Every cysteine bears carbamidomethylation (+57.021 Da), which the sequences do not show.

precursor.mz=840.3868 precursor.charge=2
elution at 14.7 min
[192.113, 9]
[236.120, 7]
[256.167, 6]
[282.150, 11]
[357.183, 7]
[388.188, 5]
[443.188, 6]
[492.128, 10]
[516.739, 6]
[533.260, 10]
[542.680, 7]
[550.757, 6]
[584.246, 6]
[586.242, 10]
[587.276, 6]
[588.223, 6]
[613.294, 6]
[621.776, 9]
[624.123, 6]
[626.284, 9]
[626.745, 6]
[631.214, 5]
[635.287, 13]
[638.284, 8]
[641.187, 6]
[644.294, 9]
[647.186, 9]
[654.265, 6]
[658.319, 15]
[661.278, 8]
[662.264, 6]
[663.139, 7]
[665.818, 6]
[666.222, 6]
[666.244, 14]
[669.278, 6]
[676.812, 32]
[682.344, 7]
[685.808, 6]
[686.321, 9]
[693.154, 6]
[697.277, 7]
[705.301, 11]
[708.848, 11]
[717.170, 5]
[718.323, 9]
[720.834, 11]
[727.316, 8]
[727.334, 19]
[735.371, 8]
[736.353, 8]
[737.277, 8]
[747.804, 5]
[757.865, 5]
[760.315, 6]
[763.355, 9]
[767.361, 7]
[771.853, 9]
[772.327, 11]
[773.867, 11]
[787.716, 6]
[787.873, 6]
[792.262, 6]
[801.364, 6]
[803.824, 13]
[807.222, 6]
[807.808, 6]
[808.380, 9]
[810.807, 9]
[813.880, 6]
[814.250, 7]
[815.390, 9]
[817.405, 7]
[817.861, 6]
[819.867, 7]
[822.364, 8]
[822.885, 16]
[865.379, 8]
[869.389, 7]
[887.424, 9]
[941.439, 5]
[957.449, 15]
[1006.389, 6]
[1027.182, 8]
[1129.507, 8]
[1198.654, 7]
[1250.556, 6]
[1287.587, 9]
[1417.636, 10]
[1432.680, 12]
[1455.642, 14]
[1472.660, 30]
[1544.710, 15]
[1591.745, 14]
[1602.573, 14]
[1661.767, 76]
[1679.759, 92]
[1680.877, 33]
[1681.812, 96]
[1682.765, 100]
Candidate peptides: {"EVASKANDAAGDGTTTAT": 0.45}
Assignments: b3-H2O (282.150); y6-H2O (533.260); b14-H2O^2 (635.287); y14-H2O^2 (638.284); b14^2 (644.294); b7-H2O (682.344); b15-H2O^2 (685.808); y8-H2O (705.301); y17-NH3^2 (767.361); b17-H2O^2 (771.853); b8 (815.390); y10 (865.379); b9-NH3 (869.389); b10 (957.449); b12 (1129.507); b14 (1287.587); b16-NH3 (1472.660); precursor (1679.759)

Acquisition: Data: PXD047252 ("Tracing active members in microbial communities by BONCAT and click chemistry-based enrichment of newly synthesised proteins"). Species in the dataset: Saccharomyces cerevisiae and Escherichia coli str. K-12 substr. W3110. The sample: extract: newly synthesised protein eluate (amino acid-blocked streptavidin beads). Proteins were cut into peptides with trypsin. The instrument was Bruker Daltonics timsTOF series.